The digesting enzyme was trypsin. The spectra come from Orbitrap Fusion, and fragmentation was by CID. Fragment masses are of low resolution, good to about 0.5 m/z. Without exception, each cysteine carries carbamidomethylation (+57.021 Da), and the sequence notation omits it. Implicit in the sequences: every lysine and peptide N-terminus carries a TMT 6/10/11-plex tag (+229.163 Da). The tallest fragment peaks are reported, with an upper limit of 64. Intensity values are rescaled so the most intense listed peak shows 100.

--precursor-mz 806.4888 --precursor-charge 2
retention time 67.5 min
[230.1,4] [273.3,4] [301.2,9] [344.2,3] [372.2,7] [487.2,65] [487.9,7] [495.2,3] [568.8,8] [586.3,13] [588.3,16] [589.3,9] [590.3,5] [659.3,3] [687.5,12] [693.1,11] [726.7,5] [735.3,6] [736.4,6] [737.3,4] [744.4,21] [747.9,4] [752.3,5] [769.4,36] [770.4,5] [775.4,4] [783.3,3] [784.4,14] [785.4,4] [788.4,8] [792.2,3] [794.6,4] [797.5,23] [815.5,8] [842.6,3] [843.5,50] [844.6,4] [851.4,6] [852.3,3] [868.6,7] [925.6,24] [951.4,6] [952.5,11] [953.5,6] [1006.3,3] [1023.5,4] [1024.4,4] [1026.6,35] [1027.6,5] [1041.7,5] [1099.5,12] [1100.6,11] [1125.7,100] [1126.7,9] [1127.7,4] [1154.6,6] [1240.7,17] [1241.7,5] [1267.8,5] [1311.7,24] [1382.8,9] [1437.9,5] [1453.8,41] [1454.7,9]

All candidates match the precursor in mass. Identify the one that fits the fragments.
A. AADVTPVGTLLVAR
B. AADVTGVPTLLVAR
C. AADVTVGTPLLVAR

B
Matched b and y ions per candidate: 15 for A, 18 for B and 16 for C.

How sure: 99%
Peaks accounted for: 769.4 = y7 | 868.6 = y8 | 925.6 = y9 | 1026.6 = y10 | 1125.7 = y11 | 1240.7 = y12 | 1311.7 = y13 | 301.2 = b1 | 372.2 = b2 | 487.2 = b3 | 586.3 = b4 | 687.5 = b5 | 744.4 = b6 | 843.5 = b7 | 1041.7 = b9 | 1154.6 = b10 | 1267.8 = b11 | 1437.9 = b13 | 851.4 = y8-NH3 | 1023.5 = b9-H2O | 273.3 = a1 | 344.2 = a2 | 659.3 = a5 | 815.5 = a7 | 797.5 = precursor-H2O^2 | 770.4 = y7 iso1 | 844.6 = b7 iso1 | 852.3 = y8-NH3 iso1 | 1027.6 = y10 iso1 | 1126.7 = y11 iso1 | 1241.7 = y12 iso1